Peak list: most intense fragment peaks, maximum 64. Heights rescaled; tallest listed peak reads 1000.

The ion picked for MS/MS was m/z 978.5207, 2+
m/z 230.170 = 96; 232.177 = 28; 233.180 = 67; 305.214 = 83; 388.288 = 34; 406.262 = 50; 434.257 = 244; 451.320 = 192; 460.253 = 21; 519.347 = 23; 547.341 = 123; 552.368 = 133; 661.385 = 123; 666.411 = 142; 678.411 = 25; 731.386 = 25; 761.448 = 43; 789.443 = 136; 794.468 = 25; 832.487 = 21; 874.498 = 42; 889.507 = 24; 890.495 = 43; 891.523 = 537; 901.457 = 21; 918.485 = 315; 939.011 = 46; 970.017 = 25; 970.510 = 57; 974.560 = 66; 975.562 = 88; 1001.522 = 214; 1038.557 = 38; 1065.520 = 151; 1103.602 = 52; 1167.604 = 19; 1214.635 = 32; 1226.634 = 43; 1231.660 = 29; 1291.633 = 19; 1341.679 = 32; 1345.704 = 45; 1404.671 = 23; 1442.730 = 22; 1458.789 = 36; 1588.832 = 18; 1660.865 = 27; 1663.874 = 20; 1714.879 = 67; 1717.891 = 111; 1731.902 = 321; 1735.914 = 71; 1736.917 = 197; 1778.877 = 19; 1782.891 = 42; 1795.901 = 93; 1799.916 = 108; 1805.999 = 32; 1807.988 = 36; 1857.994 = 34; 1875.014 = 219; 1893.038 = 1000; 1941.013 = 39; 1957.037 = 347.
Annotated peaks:
- 451.320: y1 +K(tmtpro)
- 552.368: y2 +T
- 666.411: y3 +N
- 794.468: y4 +Q
- 891.523: y5 +P
- 1038.557: y6 +M(ox)
- 1167.604: y7 +E
- 434.257: b1 +(tmtpro)-E
- 547.341: b2 +L
- 661.385: b3 +N
- 789.443: b4 +Q
- 918.485: b5 +E
- 1065.520: b6 +M(ox)
- 1404.671: b9 +PQN
- 874.498: y5-NH3
- 974.560: y6-CH4SO
- 1103.602: y7-CH4SO
- 1231.660: y8-CH4SO
- 1345.704: y9-CH4SO
- 1458.789: y10-CH4SO
- 901.457: b5-NH3
- 1001.522: b6-CH4SO
- 1226.634: b8-CH4SO
- 406.262: a1
- 519.347: a2
- 761.448: a4
- 890.495: a5
- 970.017: precursor-NH3^2
- 305.214: intact tag
- 970.510: precursor-NH3^2 iso1
Leading candidate: (tmtpro)-ELNQEM(ox)PQNTK(tmtpro)
Probability correct: 99%
Modifications: a TMTpro tag on the N-terminus, oxidation on M6 and a TMTpro tag on K11 | Chemical formula: C70[13C]14H140N18[15N]4O28S | Calculated monoisotopic mass: 1955.0279 Da | Matched intensity: 48% | From protein: Acetyltransferase component of pyruvate dehydrogenase complex (DLAT, A0A9F5ITD0) | Protein positions: 362-372 | Organism: Python bivittatus | Observed mass: 1955.027 Da | Order not fixed by the main ion series: none

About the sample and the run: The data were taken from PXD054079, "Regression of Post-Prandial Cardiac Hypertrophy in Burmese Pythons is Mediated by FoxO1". The sample is from Python bivittatus. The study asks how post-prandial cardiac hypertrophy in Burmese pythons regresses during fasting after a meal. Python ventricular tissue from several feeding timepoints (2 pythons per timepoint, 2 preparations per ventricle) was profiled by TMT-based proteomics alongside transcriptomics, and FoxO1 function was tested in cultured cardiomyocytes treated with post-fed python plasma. Conditions of this sample: material: heart ventricle tissue; mixed: pooled feeding timepoints (TMT multiplex). The enzyme used for digestion was trypsin. The mass spectrometer was Q Exactive HF-X. Where isotope peaks gave a fragment's charge, it was converted to its singly charged m/z.